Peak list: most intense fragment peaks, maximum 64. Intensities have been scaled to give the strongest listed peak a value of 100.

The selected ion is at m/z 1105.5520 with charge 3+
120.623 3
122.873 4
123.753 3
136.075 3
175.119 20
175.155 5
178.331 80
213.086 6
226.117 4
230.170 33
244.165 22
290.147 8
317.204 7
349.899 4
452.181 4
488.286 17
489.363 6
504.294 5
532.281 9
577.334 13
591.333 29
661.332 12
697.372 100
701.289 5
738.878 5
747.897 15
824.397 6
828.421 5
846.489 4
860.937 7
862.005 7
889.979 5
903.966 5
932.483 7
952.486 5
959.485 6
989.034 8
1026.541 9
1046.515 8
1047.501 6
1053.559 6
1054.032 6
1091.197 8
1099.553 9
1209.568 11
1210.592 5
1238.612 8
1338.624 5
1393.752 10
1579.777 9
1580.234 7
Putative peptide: [TMT6plex]-SQSEYK[TMT6plex]PDTPQSGLEYSGIQELEDR (confidence 99%)
PTMs: a TMT 6/10/11-plex tag on the N-terminus and a TMT 6/10/11-plex tag on K6
Monoisotopic mass: 3313.6356 Da
Bonds covered: 15 of 24
Organism: Homo sapiens
Peak identities:
y1: 175.119
y2: 290.147
y4: 532.281
y8: 959.485
y9: 1046.515
y10: 1209.568
y11: 1338.624
b1: 317.204
b4: 661.332
b5: 824.397
b6^2: 591.333
b8: 1393.752
b8^2: 697.372
b9^2: 747.897
b12^2: 903.966
b13^2: 932.483
b14^2: 989.034
b15^2: 1053.559
b9-H2O^2: 738.878
a3: 504.294
p-H2O^3: 1099.553
int. PD: 213.086
int. PQ: 226.117
imm. Y: 136.075
whole tag: 230.170

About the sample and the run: The analysed material came from Homo sapiens. Conditions of this sample: material: cultured cells. The proteins were cleaved with trypsin. Run on Orbitrap Fusion Lumos, fragmented with HCD.